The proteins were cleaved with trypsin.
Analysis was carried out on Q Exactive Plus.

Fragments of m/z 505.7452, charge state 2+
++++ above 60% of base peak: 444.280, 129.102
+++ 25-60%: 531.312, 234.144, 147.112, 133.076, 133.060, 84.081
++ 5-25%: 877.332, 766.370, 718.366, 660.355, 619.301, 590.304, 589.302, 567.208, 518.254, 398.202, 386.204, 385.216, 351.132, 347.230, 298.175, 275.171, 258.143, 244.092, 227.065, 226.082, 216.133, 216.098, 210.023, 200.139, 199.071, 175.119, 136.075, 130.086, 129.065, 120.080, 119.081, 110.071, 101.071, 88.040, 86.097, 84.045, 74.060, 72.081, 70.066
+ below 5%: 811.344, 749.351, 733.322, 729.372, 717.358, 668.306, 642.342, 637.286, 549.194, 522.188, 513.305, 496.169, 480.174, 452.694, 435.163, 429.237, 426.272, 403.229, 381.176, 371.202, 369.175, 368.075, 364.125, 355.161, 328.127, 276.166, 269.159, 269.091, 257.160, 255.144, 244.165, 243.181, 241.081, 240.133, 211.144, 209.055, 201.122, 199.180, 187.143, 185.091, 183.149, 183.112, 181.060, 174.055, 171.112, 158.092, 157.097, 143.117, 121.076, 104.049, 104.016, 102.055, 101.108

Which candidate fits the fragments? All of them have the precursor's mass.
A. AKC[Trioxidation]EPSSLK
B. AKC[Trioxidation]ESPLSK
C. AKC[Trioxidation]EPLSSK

Best fit: B
How many b and y ions match? 8 for A, 11 for B and 8 for C.

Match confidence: fairly high, 90%
Peak assignments: {"70.066": "immonium P", "84.045": "immonium E-H2O", "84.081": "immonium K-NH3", "86.097": "immonium L/I", "101.108": "immonium K", "102.055": "immonium E", "129.102": "y1-H2O", "130.086": "y1-NH3", "147.112": "y1", "183.112": "b2-NH3", "200.139": "b2", "216.133": "y2-H2O", "234.144": "y2", "298.175": "int. SPL", "347.230": "y3", "351.132": "b3", "368.075": "int. C[Trioxidation]ES", "426.272": "y4-H2O", "444.280": "y4", "480.174": "b4", "496.169": "int. KC[Trioxidation]ES", "513.305": "y5-H2O", "531.312": "y5", "549.194": "b5-H2O", "567.208": "b5", "642.342": "y6-H2O", "660.355": "y6", "811.344": "y7"}